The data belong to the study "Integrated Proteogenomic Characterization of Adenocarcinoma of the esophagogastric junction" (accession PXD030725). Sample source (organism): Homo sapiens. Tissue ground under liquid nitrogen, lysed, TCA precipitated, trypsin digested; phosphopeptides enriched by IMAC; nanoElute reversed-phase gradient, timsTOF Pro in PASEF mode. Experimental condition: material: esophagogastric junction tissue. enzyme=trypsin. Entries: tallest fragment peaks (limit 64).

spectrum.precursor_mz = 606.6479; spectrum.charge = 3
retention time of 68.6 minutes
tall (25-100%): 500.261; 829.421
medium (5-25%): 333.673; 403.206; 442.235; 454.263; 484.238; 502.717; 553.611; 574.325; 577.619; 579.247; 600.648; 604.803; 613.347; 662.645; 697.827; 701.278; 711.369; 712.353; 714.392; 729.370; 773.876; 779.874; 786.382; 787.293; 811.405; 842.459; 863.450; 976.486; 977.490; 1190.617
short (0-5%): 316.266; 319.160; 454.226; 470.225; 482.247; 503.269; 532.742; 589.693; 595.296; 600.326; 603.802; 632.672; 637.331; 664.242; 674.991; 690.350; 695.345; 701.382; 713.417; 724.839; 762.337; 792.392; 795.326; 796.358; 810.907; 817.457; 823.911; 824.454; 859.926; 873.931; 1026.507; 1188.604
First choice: EKELQTIFDTLPPMR - very strong
Elemental formula: C81H132N20O25S | Calculated monoisotopic mass: 1816.9393 Da | Error: -9.6 ppm | Intensity explained: 51% | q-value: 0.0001 | Organism: Homo sapiens | Observed mass: 1816.922 Da | Order not shown by the fragments: E1-Q5, P13-R15
Peak assignments:
403.206: y3
500.261: y4
600.648: p-H2O^3+
613.347: y5
701.382: a6
711.369: b6-H2O
712.353: b6-NH3
714.392: y6
729.370: b6
811.405: y7-H2O
824.454: b7-H2O
829.421: y7
842.459: b7
976.486: y8
1190.617: y10